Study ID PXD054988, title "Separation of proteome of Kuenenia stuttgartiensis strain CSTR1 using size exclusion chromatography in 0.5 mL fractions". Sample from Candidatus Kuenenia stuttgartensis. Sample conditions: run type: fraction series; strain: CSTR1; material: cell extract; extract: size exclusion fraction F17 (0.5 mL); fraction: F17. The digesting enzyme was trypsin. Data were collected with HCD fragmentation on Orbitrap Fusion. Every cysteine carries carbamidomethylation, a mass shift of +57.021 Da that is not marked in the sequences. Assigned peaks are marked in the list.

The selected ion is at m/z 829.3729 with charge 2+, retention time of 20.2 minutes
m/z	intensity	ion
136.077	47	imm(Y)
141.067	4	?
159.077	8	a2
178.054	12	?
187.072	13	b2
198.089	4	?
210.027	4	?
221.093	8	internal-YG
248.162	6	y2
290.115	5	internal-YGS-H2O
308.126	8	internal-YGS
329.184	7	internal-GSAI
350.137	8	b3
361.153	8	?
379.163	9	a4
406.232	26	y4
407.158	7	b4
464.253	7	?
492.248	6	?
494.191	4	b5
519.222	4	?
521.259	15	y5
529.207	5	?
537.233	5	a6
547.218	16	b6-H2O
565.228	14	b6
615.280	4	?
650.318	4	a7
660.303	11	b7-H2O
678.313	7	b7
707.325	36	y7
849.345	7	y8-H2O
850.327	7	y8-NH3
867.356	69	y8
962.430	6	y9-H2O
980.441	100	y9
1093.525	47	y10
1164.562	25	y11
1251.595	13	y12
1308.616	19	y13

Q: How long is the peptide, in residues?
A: Its length is 16 residues.

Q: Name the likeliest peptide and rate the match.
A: {"GEYGSAIICGEN[+0.9840]GTTK": "99%"}

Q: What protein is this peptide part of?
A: Putative ribokinase RbsK (rbsK, Q1PYW4, Kuenenia stuttgartiensis), residues 222 to 237.

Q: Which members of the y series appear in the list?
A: y2, y4, y5, y7, y8, y9, y10, y11, y12 and y13.